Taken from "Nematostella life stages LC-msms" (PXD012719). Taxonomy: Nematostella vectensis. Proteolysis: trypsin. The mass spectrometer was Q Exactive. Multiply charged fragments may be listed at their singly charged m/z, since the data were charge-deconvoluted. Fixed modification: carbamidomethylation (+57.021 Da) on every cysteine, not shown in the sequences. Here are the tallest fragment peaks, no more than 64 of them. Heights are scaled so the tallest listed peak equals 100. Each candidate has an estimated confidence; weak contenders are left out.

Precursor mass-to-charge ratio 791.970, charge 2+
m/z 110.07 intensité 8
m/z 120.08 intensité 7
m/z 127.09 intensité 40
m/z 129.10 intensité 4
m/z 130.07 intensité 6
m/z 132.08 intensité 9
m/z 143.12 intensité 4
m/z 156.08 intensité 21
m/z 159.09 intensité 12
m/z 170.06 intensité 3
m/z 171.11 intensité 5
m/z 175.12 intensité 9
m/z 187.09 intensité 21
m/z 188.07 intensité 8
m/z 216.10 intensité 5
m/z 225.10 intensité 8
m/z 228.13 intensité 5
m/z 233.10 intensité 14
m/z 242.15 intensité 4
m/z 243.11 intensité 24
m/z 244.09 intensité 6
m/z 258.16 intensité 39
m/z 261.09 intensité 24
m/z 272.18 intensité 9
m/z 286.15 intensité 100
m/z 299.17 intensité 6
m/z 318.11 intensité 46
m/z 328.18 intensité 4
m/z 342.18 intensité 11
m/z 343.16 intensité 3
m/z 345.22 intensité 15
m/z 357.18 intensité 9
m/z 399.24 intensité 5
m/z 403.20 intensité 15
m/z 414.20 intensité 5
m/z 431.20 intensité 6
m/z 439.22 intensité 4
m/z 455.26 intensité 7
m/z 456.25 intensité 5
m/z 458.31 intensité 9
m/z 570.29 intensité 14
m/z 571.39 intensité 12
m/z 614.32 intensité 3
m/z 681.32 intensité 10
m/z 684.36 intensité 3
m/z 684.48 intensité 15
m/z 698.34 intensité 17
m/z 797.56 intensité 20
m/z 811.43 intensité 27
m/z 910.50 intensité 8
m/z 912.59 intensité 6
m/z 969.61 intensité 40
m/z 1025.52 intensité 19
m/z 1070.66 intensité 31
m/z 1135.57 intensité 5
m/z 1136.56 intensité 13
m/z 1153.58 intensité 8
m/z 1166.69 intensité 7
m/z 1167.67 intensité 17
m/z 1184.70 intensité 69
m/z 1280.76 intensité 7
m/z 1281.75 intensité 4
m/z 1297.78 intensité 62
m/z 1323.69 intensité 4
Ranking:
1. VWINTGDIILLGLR (0.99)
Explained intensity: 51%; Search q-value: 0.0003; Order taken from the database: V1-W2, G12-L13
Ions assigned:
int(LG-CO): 143.12
imm. W: 159.09
int(LG): 171.11
y1: 175.12
int(NT): 216.10
int(IN): 228.13
a2: 258.16
b2: 286.15
y3: 345.22
b3: 399.24
y4: 458.31
y5: 571.39
y6: 684.48
y7: 797.56
y8: 912.59
y9: 969.61
y10: 1070.66
y11-H2O: 1166.69
y11-NH3: 1167.67
y11: 1184.70
y12-NH3: 1280.76
y12: 1297.78